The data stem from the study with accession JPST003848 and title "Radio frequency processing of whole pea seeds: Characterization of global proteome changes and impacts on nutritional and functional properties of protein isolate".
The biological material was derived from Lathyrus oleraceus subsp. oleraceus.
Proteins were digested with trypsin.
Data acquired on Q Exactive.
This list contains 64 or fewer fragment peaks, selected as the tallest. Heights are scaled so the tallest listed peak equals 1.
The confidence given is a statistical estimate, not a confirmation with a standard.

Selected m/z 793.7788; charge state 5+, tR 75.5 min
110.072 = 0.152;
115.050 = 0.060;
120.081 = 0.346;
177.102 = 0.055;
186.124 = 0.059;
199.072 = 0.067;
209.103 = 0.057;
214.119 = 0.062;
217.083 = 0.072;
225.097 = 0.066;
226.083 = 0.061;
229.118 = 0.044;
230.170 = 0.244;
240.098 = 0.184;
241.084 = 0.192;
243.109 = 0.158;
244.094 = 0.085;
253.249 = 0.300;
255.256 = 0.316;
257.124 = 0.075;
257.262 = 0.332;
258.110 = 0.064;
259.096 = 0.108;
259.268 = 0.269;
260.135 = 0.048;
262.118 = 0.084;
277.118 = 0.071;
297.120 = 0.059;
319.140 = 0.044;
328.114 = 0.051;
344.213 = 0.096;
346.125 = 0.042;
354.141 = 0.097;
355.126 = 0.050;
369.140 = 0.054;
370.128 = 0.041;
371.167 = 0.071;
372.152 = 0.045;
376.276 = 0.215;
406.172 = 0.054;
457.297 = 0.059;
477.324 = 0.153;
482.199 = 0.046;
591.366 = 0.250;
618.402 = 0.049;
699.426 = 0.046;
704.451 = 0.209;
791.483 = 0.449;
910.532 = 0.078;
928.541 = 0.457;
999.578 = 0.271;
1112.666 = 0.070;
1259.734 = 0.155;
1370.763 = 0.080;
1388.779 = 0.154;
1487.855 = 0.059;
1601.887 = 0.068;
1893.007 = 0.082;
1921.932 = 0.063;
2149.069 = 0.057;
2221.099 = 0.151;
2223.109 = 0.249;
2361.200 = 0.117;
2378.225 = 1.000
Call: GGQQQEEESEEQNEGNSVLSGFNVEFLAHSLNTK[TMT6plex]
P(correct): 90%
Mods: a TMT 6/10/11-plex tag on K34; Monoisotopic mass: 3963.8562 Da; Precursor error: +0.4 ppm; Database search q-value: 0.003; Observed mass: 3963.858 Da
Fragment ions: 376.276 -> y1, 477.324 -> y2, 591.366 -> y3, 704.451 -> y4, 791.483 -> y5, 928.541 -> y6, 999.578 -> y7, 1112.666 -> y8, 1259.734 -> y9, 1388.779 -> y10, 1487.855 -> y11, 1601.887 -> y12, 1893.007 -> y15, 115.050 -> b2, 243.109 -> b3, 371.167 -> b4, 344.213 -> y4-NH3++, 910.532 -> y6-H2O, 1370.763 -> y10-H2O, 225.097 -> b3-H2O, 226.083 -> b3-NH3, 354.141 -> b4-NH3, 482.199 -> b5-NH3, 186.124 -> int NV-CO, 199.072 -> int ES-H2O, 209.103 -> int AH, 214.119 -> int NV, 217.083 -> int ES, 229.118 -> int VE, 240.098 -> int QE-H2O, 244.094 -> int NE, 257.124 -> int QQ, 258.110 -> int QE, 262.118 -> int FN, 277.118 -> int EF, 319.140 -> int GFN, 328.114 -> int EES-H2O, 346.125 -> int EES, 372.152 -> int EQN, 406.172 -> int SGFN, 110.072 -> immonium H, 120.081 -> immonium F, 230.170 -> whole tag